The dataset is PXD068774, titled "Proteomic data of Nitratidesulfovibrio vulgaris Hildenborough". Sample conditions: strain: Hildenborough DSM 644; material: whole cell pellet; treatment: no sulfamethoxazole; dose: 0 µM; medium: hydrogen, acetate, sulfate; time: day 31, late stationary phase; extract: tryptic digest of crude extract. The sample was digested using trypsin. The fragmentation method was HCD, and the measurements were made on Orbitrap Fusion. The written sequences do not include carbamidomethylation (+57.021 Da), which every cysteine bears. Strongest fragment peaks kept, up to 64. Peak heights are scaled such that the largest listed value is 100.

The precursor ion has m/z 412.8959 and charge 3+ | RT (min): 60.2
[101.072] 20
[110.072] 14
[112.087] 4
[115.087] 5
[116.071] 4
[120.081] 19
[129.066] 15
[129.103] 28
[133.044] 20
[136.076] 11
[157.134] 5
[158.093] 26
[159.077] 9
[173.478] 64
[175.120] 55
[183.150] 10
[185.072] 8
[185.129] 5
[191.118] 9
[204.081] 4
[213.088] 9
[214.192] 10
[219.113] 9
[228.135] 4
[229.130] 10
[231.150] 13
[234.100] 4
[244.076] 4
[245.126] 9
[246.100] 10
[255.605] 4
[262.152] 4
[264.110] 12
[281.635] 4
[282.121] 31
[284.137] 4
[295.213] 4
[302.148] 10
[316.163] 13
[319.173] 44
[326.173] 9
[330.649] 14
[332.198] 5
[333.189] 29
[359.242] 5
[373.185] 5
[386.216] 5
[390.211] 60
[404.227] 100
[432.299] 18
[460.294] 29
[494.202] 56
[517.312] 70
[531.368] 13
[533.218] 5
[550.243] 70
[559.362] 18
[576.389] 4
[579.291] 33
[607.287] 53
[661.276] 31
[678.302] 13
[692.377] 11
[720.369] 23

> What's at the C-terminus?
R = arginine.

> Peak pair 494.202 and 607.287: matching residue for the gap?
The distance between the peaks is 113.085, which fits the residue mass of leucine or isoleucine (L/I), 113.084.

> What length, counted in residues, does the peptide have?
It contains 12 residues.

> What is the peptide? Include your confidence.
GSHPDIIIASAR
Confidence: very high

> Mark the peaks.
110.072 -> immonium H, 112.087 -> immonium R-NH3, 157.134 -> int IA-CO, 158.093 -> y1-NH3, 159.077 -> int AS, 175.120 -> y1, 185.129 -> int IA, 213.088 -> int PD, 229.130 -> y2-NH3, 264.110 -> b3-H2O, 282.121 -> b3, 316.163 -> y3-NH3, 326.173 -> int PDI, 333.189 -> y3, 386.216 -> y4-H2O, 404.227 -> y4, 494.202 -> b5, 517.312 -> y5, 579.291 -> a6, 607.287 -> b6, 692.377 -> a7, 720.369 -> b7
Looks chimeric with: KIAFVQCAGSR (3+, m/z 412.89): 262.152 -> y2, 319.173 -> y3, 390.211 -> y4, 460.294 -> b4, 550.243 -> y5, 559.362 -> b5, 678.302 -> y6